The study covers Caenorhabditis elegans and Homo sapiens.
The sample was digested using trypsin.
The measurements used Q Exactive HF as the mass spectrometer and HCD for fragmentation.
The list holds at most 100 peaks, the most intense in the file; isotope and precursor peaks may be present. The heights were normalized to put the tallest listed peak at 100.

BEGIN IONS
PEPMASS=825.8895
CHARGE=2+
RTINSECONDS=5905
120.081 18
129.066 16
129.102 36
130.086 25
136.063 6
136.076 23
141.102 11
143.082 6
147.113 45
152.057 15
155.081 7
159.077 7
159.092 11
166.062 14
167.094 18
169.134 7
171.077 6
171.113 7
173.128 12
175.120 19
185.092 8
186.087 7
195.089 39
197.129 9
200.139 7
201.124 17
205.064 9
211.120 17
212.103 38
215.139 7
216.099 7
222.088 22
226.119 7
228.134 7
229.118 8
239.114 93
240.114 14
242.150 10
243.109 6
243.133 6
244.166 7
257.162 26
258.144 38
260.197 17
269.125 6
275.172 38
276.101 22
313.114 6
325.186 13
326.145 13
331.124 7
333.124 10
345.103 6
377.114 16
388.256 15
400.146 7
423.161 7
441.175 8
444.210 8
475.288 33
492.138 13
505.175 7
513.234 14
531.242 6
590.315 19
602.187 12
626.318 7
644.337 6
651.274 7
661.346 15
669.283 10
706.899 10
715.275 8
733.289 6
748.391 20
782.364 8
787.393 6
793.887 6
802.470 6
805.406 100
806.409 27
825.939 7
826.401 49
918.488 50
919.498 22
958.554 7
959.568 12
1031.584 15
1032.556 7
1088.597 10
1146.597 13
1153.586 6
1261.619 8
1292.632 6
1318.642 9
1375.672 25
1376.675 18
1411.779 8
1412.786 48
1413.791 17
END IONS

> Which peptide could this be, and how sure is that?
GAM[Oxidation]GGDDLLGSADSIQK
How sure: confident
Competing matches: -

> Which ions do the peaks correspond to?
* 147.113 = y1
* 275.172 = y2
* 388.256 = y3
* 475.288 = y4
* 590.315 = y5
* 661.346 = y6
* 748.391 = y7
* 805.406 = y8
* 918.488 = y9
* 1031.584 = y10
* 1146.597 = y11
* 1261.619 = y12
* 1318.642 = y13
* 1375.672 = y14
* 129.066 = b2
* 276.101 = b3
* 333.124 = b4
* 505.175 = b6
* 733.289 = b8
* 129.102 = y1-H2O
* 130.086 = y1-NH3
* 257.162 = y2-H2O
* 258.144 = y2-NH3
* 787.393 = y8-H2O
* 212.103 = b3-CH4SO
* 269.125 = b4-CH4SO
* 326.145 = b5-CH4SO
* 441.175 = b6-CH4SO
* 602.187 = b7-H2O
* 669.283 = b8-CH4SO
* 715.275 = b8-H2O
* 782.364 = b9-CH4SO
* 793.887 = prec-CH4SO^2
* 216.099 = int. GSA
* 331.124 = int. GSAD
* 345.103 = int. GGDD
* 377.114 = int. M[Oxidation]GGD
* 444.210 = int. DSIQ
* 806.409 = y8 M+1
* 919.498 = y9 M+1
* 1376.675 = y14 M+1

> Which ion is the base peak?
Identity of m/z 805.406: y8 - the last 8 residues (GSADSIQK), charge 1+.

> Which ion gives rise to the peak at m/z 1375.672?
m/z: 1375.672 | Ion: y14 | Description: the last 14 residues (GGDDLLGSADSIQK), charge 1+

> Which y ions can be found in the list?
y1, y2, y3, y4, y5, y6, y7, y8, y9, y10, y11, y12, y13 and y14.